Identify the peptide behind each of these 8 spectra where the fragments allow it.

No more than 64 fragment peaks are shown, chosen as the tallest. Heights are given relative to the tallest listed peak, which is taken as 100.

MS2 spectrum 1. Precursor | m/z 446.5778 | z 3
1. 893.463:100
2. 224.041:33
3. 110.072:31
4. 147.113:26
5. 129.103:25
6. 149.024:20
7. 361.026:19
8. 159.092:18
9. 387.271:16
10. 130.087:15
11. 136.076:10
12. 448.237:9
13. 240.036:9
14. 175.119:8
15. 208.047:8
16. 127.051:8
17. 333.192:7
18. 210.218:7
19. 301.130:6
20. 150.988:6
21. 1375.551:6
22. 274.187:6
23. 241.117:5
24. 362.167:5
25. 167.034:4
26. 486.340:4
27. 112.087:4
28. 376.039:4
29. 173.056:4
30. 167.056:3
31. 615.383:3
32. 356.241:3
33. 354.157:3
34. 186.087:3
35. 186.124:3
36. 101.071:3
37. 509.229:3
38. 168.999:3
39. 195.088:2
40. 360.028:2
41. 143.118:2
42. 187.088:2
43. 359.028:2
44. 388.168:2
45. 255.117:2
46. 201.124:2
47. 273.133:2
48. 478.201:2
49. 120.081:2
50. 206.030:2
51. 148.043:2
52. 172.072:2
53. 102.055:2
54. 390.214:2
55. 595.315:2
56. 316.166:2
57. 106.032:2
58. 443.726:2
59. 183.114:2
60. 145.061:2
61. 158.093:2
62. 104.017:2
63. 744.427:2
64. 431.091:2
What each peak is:
| m/z | ion |
|---|---|
| 175.12 | y1 +R |
| 274.19 | y2 +V |
| 387.27 | y3 +L |
| 486.34 | y4 +V |
| 615.38 | y5 +E |
| 744.43 | y6 +E |
| 173.06 | b2 +GD |
| 158.09 | y1-NH3 |
| 478.20 | b5-NH3 |
| 145.06 | a2 |
| 102.06 | imm. E |
| 110.07 | imm. H |
| 112.09 | imm. R-NH3 |
Rank 1: GDGHKVEEVLVR - 99%
Modified residues: none
Observed mass: 1336.712 Da
Stretches of unproven order: G1-D2, G3-V6

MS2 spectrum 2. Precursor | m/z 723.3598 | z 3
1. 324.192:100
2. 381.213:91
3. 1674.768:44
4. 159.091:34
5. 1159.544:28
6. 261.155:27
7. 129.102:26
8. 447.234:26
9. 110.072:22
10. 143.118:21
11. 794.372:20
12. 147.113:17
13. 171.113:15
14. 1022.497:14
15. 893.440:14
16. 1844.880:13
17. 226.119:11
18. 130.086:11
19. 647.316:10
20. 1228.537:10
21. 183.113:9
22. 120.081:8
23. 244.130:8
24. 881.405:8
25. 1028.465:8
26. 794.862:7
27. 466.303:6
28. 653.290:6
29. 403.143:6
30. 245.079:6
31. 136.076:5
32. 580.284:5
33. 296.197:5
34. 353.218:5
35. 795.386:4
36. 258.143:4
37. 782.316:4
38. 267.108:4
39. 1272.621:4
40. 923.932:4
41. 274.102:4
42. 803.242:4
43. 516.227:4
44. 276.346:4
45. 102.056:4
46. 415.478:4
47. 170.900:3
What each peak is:
| m/z | ion |
|---|---|
| 147.11 | y1 +K |
| 261.16 | y2 +N |
| 447.23 | y3 +W |
| 647.32 | y5 +AE |
| 794.37 | y6 +F |
| 893.44 | y7 +V |
| 1022.50 | y8 +E |
| 1159.54 | y9 +H |
| 580.28 | y9^2+ |
| 1272.62 | y10 +L |
| 1674.77 | y14 |
| 1844.88 | y16 +GL |
| 324.19 | b3 +(-17.03)-QVL |
| 381.21 | b4 +G |
| 129.10 | y1-H2O |
| 130.09 | y1-NH3 |
| 244.13 | y2-NH3 |
| 183.11 | a2 |
| 296.20 | a3 |
| 353.22 | a4 |
| 143.12 | int(LG-CO) |
| 171.11 | int(LG) |
| 258.14 | int(GLS) |
| 267.11 | int(HE) |
| 274.10 | int(SAD) |
| 403.14 | int(SADE) |
| 102.06 | imm. E |
| 110.07 | imm. H |
| 120.08 | imm. F |
| 159.09 | imm. W |
Rank 1: (-17.03)-QVLGLSADELHEVFAEWNK - 99%
Modified residues: cyclisation to pyroglutamate on the N-terminus
Observed mass: 2167.058 Da
Stretches of unproven order: Q1-L3, S6-E9, A15-E16

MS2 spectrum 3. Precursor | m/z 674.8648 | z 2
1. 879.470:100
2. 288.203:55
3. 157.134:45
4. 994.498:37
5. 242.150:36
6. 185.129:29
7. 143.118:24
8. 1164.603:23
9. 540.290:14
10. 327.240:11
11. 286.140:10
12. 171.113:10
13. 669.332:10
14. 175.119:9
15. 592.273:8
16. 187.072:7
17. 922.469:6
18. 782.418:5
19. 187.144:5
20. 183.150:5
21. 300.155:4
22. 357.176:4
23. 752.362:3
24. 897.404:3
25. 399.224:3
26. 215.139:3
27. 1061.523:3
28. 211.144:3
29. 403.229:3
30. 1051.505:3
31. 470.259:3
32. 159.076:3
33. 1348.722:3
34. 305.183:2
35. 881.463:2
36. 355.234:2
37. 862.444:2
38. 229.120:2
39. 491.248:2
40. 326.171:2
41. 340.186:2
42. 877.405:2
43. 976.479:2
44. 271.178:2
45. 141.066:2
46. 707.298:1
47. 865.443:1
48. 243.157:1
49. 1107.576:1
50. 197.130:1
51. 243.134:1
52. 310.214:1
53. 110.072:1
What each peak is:
| m/z | ion |
|---|---|
| 175.12 | y1 +R |
| 288.20 | y2 +I |
| 403.23 | y3 +D |
| 540.29 | y4 +H |
| 669.33 | y5 +E |
| 782.42 | y6 +L |
| 879.47 | y7 +P |
| 994.50 | y8 +D |
| 1107.58 | y9 +I |
| 1164.60 | y10 +G |
| 185.13 | b2 +AL |
| 242.15 | b3 +G |
| 355.23 | b4 +I |
| 470.26 | b5 +D |
| 1061.52 | b10 |
| 271.18 | y2-NH3 |
| 862.44 | y7-NH3 |
| 976.48 | y8-H2O |
| 157.13 | a2 |
| 327.24 | a4 |
| 1348.72 | parent |
| 143.12 | int(LG-CO) |
| 171.11 | int(LG) |
| 183.15 | int(PL-CO) |
| 211.14 | int(PL) |
| 215.14 | int(LE-CO) |
| 229.12 | int(ID) |
| 243.13 | int(LE) |
| 286.14 | int(GID) |
| 326.17 | int(IDP) |
| 340.19 | int(PLE) |
| 399.22 | int(LGID) |
| 592.27 | int(PLEHD) |
| 110.07 | imm. H |
Rank 1: ALGIDPLEHDIR - 99%
Modified residues: none
Observed mass: 1347.715 Da
Stretches of unproven order: A1-L2

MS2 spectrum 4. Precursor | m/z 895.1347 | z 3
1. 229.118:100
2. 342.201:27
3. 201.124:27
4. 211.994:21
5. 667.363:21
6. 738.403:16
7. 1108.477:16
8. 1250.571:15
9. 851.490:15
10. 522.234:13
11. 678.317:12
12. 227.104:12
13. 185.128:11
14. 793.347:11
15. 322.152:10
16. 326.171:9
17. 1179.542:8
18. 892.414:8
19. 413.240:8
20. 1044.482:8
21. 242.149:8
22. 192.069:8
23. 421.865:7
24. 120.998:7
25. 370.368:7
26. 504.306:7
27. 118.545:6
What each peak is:
| m/z | ion |
|---|---|
| 322.15 | y2 +M(+15.99)R |
| 522.23 | y4 +AE |
| 678.32 | y6 +GV |
| 793.35 | y7 +D |
| 892.41 | y8 +V |
| 1108.48 | y10 +SE |
| 1179.54 | y11 +A |
| 1250.57 | y12 +A |
| 229.12 | b2 +VE |
| 342.20 | b3 +I |
| 413.24 | b4 +A |
| 738.40 | b7 +PEV |
| 851.49 | b8 +I |
| 201.12 | a2 |
| 185.13 | int(IA) |
| 227.10 | int(PE) |
| 242.15 | int(IAG) |
| 326.17 | int(PEV) |
| 667.36 | int(PEVIEV) |
Rank 1: VEIAPEVIEVIAGIAASEVDGVAEM(+15.99)R - 99%
Modified residues: oxidation on M25
Observed mass: 2682.382 Da
Stretches of unproven order: V1-E2, P5-V7, E9-I14, S17-E18, G21-V22, A23-E24, M25-R26

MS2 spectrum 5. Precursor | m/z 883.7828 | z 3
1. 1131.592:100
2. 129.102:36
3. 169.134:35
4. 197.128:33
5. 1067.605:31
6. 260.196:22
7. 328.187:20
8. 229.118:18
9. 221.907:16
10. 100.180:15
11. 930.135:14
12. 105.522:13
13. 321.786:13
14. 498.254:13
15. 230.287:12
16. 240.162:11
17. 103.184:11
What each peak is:
| m/z | ion |
|---|---|
| 260.20 | y2 +IK |
| 1131.59 | y11 |
| 229.12 | b2 +LD |
| 328.19 | b3 +V |
| 129.10 | y1-H2O |
| 1067.61 | y11-CH4SO |
| 498.25 | b5-H2O |
| 169.13 | int(VP-CO) |
| 197.13 | int(VP) |
Rank 1: LDVSTPEVYTEQGVPVM(+15.99)ADGTAIIK - 60%
Observed mass: 2648.327 Da

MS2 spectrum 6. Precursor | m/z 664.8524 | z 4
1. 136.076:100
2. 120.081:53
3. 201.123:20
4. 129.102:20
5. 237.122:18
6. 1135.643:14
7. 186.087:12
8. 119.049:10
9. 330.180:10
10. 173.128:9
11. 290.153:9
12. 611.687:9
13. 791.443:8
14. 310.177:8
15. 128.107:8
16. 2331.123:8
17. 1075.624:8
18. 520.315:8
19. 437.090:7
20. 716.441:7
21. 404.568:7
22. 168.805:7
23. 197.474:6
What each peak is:
| m/z | ion |
|---|---|
| 310.18 | y2 +YK |
| 520.32 | y4 +PI |
| 716.44 | y6 +PV |
| 1135.64 | y10 |
| 201.12 | b2 +VT |
| 129.10 | y1-H2O |
| 330.18 | b3-H2O |
| 173.13 | a2 |
| 186.09 | int(GQ) |
| 120.08 | imm. F |
| 136.08 | imm. Y |
Rank 1: VTFFPGYTYGQFIGAYKPVPIYK - 60%
Observed mass: 2655.380 Da

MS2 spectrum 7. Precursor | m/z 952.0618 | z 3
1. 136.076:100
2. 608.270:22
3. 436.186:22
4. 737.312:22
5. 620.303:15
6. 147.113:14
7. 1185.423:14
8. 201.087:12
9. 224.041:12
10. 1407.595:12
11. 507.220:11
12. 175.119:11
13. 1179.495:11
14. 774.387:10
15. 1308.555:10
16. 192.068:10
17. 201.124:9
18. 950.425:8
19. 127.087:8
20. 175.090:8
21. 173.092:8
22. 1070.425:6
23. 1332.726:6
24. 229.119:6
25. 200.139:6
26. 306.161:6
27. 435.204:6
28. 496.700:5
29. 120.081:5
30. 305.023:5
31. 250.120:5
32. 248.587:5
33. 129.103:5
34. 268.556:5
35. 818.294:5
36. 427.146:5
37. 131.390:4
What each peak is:
| m/z | ion |
|---|---|
| 147.11 | y1 +K |
| 436.19 | y3 +C[+71.0371]D |
| 507.22 | y4 +A |
| 608.27 | y5 +T |
| 737.31 | y6 +E |
| 950.43 | y8 +NV |
| 1179.50 | y10 +ND |
| 1407.60 | y12 +VE |
| 201.09 | b2 +AE |
| 1070.43 | b9 |
| 129.10 | y1-H2O |
| 173.09 | a2 |
| 201.12 | int(VE-CO) |
| 229.12 | int(VE) |
| 136.08 | imm. Y |
Rank 1: AEIEM[+15.9949]MDAYDYVVENDNVETAC[+71.0371]DK - 45%; else AEIEMM[+15.9949]DAYDYVVENDNVETAC[+71.0371]DK - 45%
Observed mass: 2853.164 Da

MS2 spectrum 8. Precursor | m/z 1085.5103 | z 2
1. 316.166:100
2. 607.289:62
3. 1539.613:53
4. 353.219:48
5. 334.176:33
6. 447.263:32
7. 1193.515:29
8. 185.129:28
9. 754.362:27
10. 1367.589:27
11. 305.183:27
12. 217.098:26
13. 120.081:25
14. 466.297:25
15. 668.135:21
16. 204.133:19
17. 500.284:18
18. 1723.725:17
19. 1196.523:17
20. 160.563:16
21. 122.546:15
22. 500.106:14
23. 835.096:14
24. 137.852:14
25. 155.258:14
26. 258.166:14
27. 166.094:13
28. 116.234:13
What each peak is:
| m/z | ion |
|---|---|
| 204.13 | y2 +GK |
| 305.18 | y3 +T |
| 607.29 | y5 +C[+71.0371]Q |
| 754.36 | y6 +F |
| 1193.52 | y9 +YEF |
| 1367.59 | y11 +SS |
| 1539.61 | y13 +GD |
| 334.18 | b3 +FSV |
| 447.26 | b4 +L |
| 217.10 | b2-H2O |
| 316.17 | b3-H2O |
| 500.28 | b5-H2O |
| 185.13 | int(LA) |
| 120.08 | imm. F |
Rank 1: FSVLALGDSSYEFFC[+71.0371]QTGK - 90%
Observed mass: 2169.006 Da

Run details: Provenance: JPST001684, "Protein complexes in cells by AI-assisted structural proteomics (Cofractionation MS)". Origin (species): Bacillus subtilis subsp. subtilis str. 168. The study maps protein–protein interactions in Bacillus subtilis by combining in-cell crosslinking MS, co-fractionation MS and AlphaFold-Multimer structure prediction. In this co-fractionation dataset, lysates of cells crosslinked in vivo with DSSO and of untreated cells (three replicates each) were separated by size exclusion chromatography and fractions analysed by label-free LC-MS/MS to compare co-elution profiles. Protein digestion was performed with trypsin. Which instrument? Q Exactive.